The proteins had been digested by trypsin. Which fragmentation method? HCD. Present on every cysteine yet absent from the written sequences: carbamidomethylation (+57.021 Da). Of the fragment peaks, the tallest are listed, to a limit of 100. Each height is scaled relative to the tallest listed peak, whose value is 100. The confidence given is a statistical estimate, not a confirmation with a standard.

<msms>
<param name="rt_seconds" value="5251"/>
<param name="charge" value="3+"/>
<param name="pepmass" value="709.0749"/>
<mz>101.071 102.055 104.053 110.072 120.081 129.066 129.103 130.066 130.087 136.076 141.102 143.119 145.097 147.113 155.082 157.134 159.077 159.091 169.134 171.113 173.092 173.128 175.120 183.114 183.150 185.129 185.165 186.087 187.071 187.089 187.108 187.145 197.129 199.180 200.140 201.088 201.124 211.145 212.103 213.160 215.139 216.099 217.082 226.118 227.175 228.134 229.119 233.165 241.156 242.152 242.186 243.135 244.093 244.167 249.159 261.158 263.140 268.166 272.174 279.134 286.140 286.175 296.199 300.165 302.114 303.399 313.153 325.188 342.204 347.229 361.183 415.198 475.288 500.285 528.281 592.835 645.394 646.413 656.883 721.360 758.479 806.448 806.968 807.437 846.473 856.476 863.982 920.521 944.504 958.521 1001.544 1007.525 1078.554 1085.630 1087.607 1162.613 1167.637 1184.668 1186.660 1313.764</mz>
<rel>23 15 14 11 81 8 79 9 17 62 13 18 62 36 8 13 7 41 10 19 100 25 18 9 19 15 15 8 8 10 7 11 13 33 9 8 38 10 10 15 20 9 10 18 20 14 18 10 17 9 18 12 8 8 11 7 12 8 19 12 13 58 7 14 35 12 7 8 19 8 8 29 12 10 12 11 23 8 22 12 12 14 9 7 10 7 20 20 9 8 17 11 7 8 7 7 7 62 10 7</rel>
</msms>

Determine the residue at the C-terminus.
K = lysine.

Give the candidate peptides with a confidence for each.
TALLDWLKPNSQLGIQTVK
Probability: 99%
Other contenders: -

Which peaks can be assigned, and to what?
b_2 173.092 | y_1-H2O 129.103 | y_11 1184.668 | a_2 145.097 | b_3 286.175 | imm. W 159.091 | y_1 147.113 | LDW internal 415.198 | y_6 645.394 | imm. Q 101.071 | y_12++ 656.883 | y_15++ 863.982 | y_16++ 920.521 | LLD internal 342.204 | y_1-NH3 130.087 | y_7 758.479 | y_4 475.288 | LLDW internal 528.281 | y_11++ 592.835 | b_3-H2O 268.166 | b_2-H2O 155.082 | y_3 347.229 | y_11-NH3 1167.637 | y_10 1087.607

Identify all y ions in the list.
y1, y3, y4, y6, y7, y10, y11, y12, y15 and y16.

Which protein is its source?
Complement factor I (Cfi, Q61129, Mus musculus), residues 415 to 433.